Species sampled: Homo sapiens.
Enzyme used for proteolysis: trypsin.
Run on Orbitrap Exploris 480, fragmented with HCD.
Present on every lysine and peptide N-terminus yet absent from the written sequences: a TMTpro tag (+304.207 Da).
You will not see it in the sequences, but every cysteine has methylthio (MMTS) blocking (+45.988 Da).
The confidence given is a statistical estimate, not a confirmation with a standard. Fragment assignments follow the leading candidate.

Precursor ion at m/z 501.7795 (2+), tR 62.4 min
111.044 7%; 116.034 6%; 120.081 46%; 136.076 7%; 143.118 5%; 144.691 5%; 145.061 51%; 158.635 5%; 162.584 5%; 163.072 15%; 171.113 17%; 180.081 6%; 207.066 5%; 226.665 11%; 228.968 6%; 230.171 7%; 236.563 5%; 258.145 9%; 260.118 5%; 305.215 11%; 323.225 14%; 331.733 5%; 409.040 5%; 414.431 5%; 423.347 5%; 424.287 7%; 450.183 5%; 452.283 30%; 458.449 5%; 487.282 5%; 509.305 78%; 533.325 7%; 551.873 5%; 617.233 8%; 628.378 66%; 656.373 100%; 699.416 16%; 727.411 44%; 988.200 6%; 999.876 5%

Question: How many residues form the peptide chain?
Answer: The peptide has 7 residues.

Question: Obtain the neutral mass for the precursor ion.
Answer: First m/z − 1.00728, then × 2: 1001.544 Da.

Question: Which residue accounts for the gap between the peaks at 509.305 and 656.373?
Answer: Spacing 147.068 -> phenylalanine (F), residue mass 147.068.

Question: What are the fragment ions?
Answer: F immonium (120.081), int IG-28 (143.118), y2-18 (145.061), y2 (163.072), int IG (171.113), y3-18 (258.145), intact tag (305.215), a1 (424.287), b1 (452.283), b2 (509.305), a3 (628.378), b3 (656.373), a4 (699.416), b4 (727.411)

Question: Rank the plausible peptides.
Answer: FGFAIGS [strong, 95%]

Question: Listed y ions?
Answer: y2.